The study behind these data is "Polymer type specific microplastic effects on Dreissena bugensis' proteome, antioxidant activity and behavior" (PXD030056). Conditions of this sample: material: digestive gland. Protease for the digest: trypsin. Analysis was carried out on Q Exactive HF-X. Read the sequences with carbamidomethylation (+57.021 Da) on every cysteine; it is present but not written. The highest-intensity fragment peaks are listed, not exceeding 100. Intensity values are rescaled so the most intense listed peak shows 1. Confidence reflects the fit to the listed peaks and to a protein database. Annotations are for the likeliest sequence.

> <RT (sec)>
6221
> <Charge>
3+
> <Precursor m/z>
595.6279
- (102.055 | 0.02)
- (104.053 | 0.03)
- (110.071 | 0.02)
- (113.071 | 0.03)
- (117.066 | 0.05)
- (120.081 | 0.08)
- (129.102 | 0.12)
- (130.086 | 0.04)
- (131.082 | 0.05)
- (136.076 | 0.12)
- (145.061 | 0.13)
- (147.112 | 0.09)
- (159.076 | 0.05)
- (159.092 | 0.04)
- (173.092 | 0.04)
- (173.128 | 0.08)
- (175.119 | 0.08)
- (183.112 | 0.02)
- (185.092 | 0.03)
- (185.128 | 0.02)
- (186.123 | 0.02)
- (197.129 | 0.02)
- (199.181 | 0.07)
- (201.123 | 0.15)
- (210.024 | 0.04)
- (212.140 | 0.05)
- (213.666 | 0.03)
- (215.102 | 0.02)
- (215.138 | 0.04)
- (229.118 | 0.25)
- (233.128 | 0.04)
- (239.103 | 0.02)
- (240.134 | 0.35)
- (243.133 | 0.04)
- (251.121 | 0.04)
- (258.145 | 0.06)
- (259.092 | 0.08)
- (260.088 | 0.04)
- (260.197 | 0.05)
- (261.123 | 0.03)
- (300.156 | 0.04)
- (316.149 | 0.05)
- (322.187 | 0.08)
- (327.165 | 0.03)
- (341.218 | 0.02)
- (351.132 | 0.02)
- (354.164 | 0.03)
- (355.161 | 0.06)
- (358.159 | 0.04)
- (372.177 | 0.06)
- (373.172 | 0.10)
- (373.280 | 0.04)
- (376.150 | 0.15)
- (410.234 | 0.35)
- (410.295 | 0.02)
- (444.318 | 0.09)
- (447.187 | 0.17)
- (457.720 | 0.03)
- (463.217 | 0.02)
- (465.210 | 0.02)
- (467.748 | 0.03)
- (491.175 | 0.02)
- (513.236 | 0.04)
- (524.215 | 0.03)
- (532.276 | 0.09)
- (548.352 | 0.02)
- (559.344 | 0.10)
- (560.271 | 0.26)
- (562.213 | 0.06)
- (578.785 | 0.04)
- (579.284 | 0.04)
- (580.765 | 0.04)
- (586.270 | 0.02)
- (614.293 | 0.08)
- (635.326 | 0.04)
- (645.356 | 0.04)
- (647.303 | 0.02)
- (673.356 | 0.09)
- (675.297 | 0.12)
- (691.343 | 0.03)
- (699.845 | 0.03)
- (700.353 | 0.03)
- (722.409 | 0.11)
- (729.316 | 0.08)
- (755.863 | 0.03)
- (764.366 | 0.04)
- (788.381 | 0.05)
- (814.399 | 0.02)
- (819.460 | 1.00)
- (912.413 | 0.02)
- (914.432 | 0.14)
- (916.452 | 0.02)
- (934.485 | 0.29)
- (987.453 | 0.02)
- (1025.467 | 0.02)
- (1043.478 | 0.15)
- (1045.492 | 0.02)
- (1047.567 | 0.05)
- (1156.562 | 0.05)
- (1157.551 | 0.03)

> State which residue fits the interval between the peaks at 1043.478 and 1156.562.
The spacing of 113.084 matches leucine or isoleucine (L/I), whose residue mass is 113.084.

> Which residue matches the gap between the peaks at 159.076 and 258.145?
Subtraction gives 99.069, which matches the residue mass of valine (V) (99.068).

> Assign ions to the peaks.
{"b3-H2O": 240.134, "y8": 1043.478, "y7": 914.432, "immonium Y": 136.076, "y1": 175.119, "immonium F": 120.081, "y2": 322.187, "y4": 614.293, "y5": 729.316, "int(EEL)": 372.177, "b3": 258.145, "y9": 1156.562, "b2": 159.076, "a2": 131.082, "y8-H2O^2": 513.236, "y12^2": 764.366, "int(IEG)": 300.156, "y9^2+i": 579.284, "y10^2": 635.326, "int(VEE)": 358.159, "y9^2": 578.785, "y7^2": 457.720, "y11-NH3^2": 691.343, "y11^2+i": 700.353, "int(EEL-H2O)": 354.164, "y11^2": 699.845, "y12-NH3^2": 755.863, "y8-H2O": 1025.467, "immonium E": 102.055}

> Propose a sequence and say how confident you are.
GTVEELIEGKDYEFR (prob. 99%)

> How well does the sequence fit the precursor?
Using the theoretical m/z of 595.6282, one obtains an error of -0.5 ppm.